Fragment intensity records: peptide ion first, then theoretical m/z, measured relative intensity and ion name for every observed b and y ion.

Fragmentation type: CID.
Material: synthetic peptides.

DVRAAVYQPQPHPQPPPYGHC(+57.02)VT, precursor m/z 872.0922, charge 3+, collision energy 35
257.143|0.1% b5^2
287.126|0.1% y5^2
371.204|1.0% b3
379.165|2.1% y3
388.208|0.4% b7^2
417.184|0.9% y7^2
442.241|0.8% b4
452.238|0.5% b8^2
513.278|2.1% b5
514.237|2.6% y9^2
516.224|2.3% y4
564.793|0.6% b10^2
573.245|2.5% y5
578.266|0.4% y10^2
612.346|4.9% b6
613.320|2.2% b11^2
626.793|4.7% y11^2
681.849|16.6% b12^2
695.322|2.5% y12^2
743.848|13.0% y13^2
775.410|5.1% b7
794.405|40.5% b14^2
807.878|1.8% y14^2
833.361|100.0% y7
842.931|4.5% b15^2
891.458|2.4% b16^2
903.468|16.1% b8
930.414|2.6% y8
1000.521|2.0% b9
1001.965|1.6% y17^2
1021.516|13.3% b18^2
1027.467|28.6% y9
1050.026|28.2% b19^2
1051.499|4.6% y18^2
1087.018|2.0% y19^2
1118.556|23.7% b20^2
1122.536|2.5% y20^2
1128.580|17.5% b10
1155.525|1.0% y10
1198.571|0.8% b21^2
1200.587|2.0% y21^2
1225.632|1.3% b11
1248.105|1.6% b22^2
1252.578|12.7% y11
1362.691|10.0% b12
1389.637|0.3% y12
1459.744|0.5% b13
1486.690|2.0% y13
1587.803|2.9% b14
1614.748|0.1% y14
1684.855|0.1% b15
1711.801|0.1% y15
1781.908|0.1% b16

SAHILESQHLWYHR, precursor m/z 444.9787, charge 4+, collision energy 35
148.571|0.3% b3^2
156.593|3.9% y2^2
159.076|11.4% b2
159.085|11.4% y3^3
175.119|11.8% y1
205.113|0.6% b4^2
221.112|1.5% y4^3
238.124|4.2% y3^2
258.806|2.3% y5^3
261.655|10.9% b5^2
296.135|26.6% b3
304.493|9.8% y6^3
312.178|33.4% y2
326.177|18.6% b6^2
331.164|12.0% y4^2
347.179|3.9% y7^3
369.693|8.2% b7^2
372.865|19.5% b10^3
376.190|53.3% y8^3
387.706|27.3% y5^2
409.219|30.8% b4
419.204|13.1% y9^3
433.722|14.5% b8^2
434.891|23.9% b11^3
456.235|37.8% y6^2
475.241|24.0% y3
489.246|22.0% b12^3
494.593|37.6% y11^3
502.251|32.3% b9^2
520.265|9.1% y7^2
522.303|38.4% b5
534.932|4.9% b13^3
540.279|79.0% y12^3
558.793|20.1% b10^2
563.781|100.0% y8^2
563.958|100.0% y13^3
628.302|75.1% y9^2
651.346|18.4% b6
661.320|18.4% y4
684.844|12.5% y10^2
733.365|6.5% b12^2
738.378|2.5% b7
741.386|8.6% y11^2
774.405|4.2% y5
801.894|0.5% b13^2
809.916|1.0% y12^2
845.434|0.5% y13^2
866.437|1.8% b8
911.464|1.2% y6
1039.522|1.4% y7
1116.580|0.2% b10

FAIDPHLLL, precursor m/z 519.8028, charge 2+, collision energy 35
219.113|55.1% b2
245.186|9.6% y2
332.197|12.5% b3
341.171|1.4% b6^2
354.208|1.2% y6^2
358.270|3.8% y3
397.713|13.4% b7^2
410.750|28.6% y7^2
446.269|5.9% y8^2
447.224|41.9% b4
454.255|56.7% b8^2
495.329|7.6% y4
592.382|79.3% y5
681.336|4.4% b6
707.409|55.3% y6
794.420|22.7% b7
820.493|100.0% y7
891.530|9.4% y8
907.504|20.3% b8

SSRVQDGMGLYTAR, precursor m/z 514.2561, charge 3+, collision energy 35
166.090|0.6% b3^2
174.106|0.2% y3^2
175.071|11.7% b2
175.119|11.7% y1
246.156|15.7% y2
255.637|12.0% y4^2
279.653|2.0% b5^2
312.179|10.5% y5^2
331.172|7.1% b3
337.167|3.9% b6^2
340.690|31.9% y6^2
347.204|60.6% y3
365.678|8.2% b7^2
406.210|12.2% y7^2
430.241|5.3% b4
431.198|87.5% b8^2
459.709|33.2% b9^2
492.234|56.5% y9^2
510.267|84.0% y4
556.264|9.6% y10^2
558.299|18.6% b5
597.782|45.0% b11^2
605.798|4.4% y11^2
623.351|28.1% y5
648.306|20.8% b12^2
673.326|14.9% b6
680.373|100.0% y6
683.825|10.6% b13^2
683.848|10.6% y12^2
727.364|4.0% y13^2
730.348|12.5% b7
811.413|7.0% y7
861.388|32.7% b8
868.435|1.6% y8
918.410|16.1% b9
983.461|2.2% y9
1031.494|6.6% b10

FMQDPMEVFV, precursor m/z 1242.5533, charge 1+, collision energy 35
407.175|0.4% b3
493.266|0.2% y4
522.202|2.1% b4
624.306|0.2% y5
721.359|12.5% y6
750.295|3.2% b6
836.386|3.0% y7
879.338|18.9% b7
964.444|2.9% y8
978.406|100.0% b8
1095.485|0.3% y9
1125.474|49.0% b9

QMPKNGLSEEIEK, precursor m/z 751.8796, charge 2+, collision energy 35
260.106|3.2% b2
276.155|3.0% y2
357.159|1.3% b3
385.205|0.1% b7^2
389.239|7.5% y3
424.224|1.1% y7^2
428.721|0.8% b8^2
485.254|0.9% b4
493.242|2.9% b9^2
518.282|6.8% y4
599.297|1.8% b5
614.306|5.0% b11^2
622.330|100.0% y11^2
647.325|3.8% y5
656.318|1.6% b6
678.827|10.1% b12^2
687.850|15.9% y12^2
734.357|88.9% y6
769.403|0.7% b7
847.441|1.8% y7
856.435|0.9% b8
904.462|10.6% y8
985.477|2.1% b9
1018.505|14.0% y9
1114.520|2.0% b10
1146.600|1.7% y10
1227.604|3.1% b11
1243.653|31.2% y11
1356.646|1.5% b12
1374.693|0.6% y12

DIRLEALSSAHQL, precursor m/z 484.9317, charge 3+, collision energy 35
193.113|0.1% b3^2
199.113|0.4% y3^2
229.118|5.2% b2
249.655|0.1% b4^2
260.160|2.8% y2
278.148|5.8% y5^2
314.177|5.8% b5^2
321.664|37.5% y6^2
349.695|16.1% b6^2
378.206|17.2% y7^2
385.219|3.1% b3
397.219|14.8% y3
406.237|85.9% b7^2
413.725|4.5% y8^2
449.753|76.1% b8^2
468.257|50.8% y4
478.246|2.5% y9^2
493.269|14.5% b9^2
498.303|2.3% b4
528.788|3.5% b10^2
555.289|53.7% y5
597.317|7.5% b11^2
612.838|6.6% y11^2
627.346|19.1% b5
642.321|100.0% y6
661.347|35.4% b12^2
669.380|1.8% y12^2
698.383|57.0% b6
755.405|3.2% y7
811.467|26.6% b7
826.442|0.8% y8
898.499|2.6% b8
1056.568|0.1% b10

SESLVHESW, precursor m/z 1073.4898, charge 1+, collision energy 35
304.114|0.2% b3
417.198|0.9% b4
421.172|0.8% y3
516.266|3.2% b5
558.231|46.5% y4
653.325|37.4% b6
657.299|11.2% y5
770.383|5.2% y6
782.368|100.0% b7
857.415|18.1% y7
869.400|61.8% b8
986.458|0.7% y8